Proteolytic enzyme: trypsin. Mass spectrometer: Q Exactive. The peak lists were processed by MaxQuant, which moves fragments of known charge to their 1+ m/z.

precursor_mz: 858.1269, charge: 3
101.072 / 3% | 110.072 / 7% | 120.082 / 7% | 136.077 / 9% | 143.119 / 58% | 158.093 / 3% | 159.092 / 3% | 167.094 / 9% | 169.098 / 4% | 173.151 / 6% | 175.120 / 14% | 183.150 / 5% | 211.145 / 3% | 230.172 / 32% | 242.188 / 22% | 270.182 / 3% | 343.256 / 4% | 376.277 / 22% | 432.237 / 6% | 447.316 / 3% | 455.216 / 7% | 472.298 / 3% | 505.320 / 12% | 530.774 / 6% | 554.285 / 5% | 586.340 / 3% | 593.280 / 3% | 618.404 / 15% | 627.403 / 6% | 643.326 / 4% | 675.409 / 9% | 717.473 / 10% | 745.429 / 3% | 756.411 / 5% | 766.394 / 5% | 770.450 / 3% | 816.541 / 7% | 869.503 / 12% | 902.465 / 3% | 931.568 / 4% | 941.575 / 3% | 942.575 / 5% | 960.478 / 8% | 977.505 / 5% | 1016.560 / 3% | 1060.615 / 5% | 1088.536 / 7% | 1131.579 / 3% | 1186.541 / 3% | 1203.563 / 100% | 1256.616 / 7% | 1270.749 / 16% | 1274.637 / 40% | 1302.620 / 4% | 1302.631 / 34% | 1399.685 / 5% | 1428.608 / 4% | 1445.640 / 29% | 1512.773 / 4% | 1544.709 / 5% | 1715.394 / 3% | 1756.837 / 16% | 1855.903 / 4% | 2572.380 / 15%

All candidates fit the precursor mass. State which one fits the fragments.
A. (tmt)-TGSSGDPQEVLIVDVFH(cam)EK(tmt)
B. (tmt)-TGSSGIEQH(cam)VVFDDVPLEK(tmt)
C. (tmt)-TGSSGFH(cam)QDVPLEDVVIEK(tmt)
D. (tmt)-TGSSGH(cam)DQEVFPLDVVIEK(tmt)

C

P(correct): 0.90
Labelled peaks:
376.28	y1
505.32	y2
618.40	y3
717.47	y4
816.54	y5
931.57	y6
1060.62	y7
1270.75	y9
766.39	b6
960.48	b7
1088.54	b8
1203.56	b9
1302.63	b10
1399.69	b11
1512.77	b12
1756.84	b14
1855.90	b15
1186.54	b9-NH3
593.28	b9-H2O^2+
1274.64	a10
2572.38	precursor
183.15	internal PL-CO
211.15	internal PL
455.22	internal PLED
554.29	internal PLEDV
101.07	immonium Q
110.07	immonium H
120.08	immonium F
230.17	intact tag